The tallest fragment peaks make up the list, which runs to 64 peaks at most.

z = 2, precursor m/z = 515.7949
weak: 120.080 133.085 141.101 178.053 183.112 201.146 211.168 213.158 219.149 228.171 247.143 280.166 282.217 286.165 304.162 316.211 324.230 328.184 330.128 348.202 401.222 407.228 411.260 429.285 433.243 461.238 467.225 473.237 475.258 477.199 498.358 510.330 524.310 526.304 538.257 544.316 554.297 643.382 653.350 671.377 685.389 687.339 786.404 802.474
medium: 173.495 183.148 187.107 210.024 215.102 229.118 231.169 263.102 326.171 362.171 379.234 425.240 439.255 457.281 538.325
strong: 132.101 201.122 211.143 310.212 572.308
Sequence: DLPIVFDVL
Posterior probability: 0.99
Elemental formula: C50H79N9O14
Calculated mass: 1029.5746 Da
Precursor mass error: +0.6 ppm
Bonds covered: 7 of 8
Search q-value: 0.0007
Taxon: Mus musculus
Observed mass: 1029.575 Da
Stretches of unproven order: D1-L2
Peak annotations: 132.10 y1, 572.31 int. PIVFD, 201.12 a2, 310.21 int. PIV, 326.17 b3, 362.17 int. VFD, 439.26 b4, 538.33 b5, 229.12 b2, 231.17 y2, 457.28 int. PIVF, 671.38 int. PIVFDV, 411.26 a4, 120.08 imm. F, 510.33 a5, 685.39 b6, 328.18 y3-18, 461.24 int. VFDV, 475.26 y4-18, 802.47 y7, 213.16 y2-18, 324.23 int. LPI

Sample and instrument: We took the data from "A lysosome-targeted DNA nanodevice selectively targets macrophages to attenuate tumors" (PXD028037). Species of origin: Mus musculus. For digestion, trypsin was used. Spectra from Orbitrap Fusion Lumos, fragmentation method HCD.